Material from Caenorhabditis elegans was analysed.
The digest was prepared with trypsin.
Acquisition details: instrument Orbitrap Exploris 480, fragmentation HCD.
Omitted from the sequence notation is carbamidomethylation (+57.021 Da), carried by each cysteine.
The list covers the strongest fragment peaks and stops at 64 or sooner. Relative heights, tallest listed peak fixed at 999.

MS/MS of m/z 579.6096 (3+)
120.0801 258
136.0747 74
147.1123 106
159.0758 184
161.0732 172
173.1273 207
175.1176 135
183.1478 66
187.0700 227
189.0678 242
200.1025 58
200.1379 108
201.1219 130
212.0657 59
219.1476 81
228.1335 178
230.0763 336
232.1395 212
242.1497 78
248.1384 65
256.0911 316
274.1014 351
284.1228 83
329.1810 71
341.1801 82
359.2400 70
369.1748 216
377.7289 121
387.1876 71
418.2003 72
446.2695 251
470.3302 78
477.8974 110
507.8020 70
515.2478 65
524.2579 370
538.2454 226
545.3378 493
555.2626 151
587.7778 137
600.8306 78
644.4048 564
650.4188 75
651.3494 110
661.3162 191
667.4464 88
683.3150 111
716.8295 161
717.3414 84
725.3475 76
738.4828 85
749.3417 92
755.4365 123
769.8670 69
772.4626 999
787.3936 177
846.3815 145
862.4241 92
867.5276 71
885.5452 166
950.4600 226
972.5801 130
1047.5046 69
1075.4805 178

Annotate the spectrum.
{"immonium F": 120.0801, "immonium Y": 136.0747, "a2": 161.0732, "y1": 175.1176, "b2": 189.0678, "y2": 232.1395, "int(VTQ)": 329.1810, "y4": 418.2003, "y9(2+)": 538.2454, "y5": 555.2626, "y10(2+)": 587.7778, "y11(2+)": 661.3162, "y6": 683.3150, "y12-NH3(2+)": 716.8295, "y12(2+)": 725.3475, "y7": 846.3815, "y9": 1075.4805}

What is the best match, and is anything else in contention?
GMVQFVTQYQHADGR - 99%

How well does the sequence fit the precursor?
The theoretical value, m/z 579.6106, yields a relative error of -1.8 ppm.

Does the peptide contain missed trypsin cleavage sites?
No missed cleavages.

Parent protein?
Protein transport protein SEC23 (sec-23, Q9U2Z1), residues 534 to 548.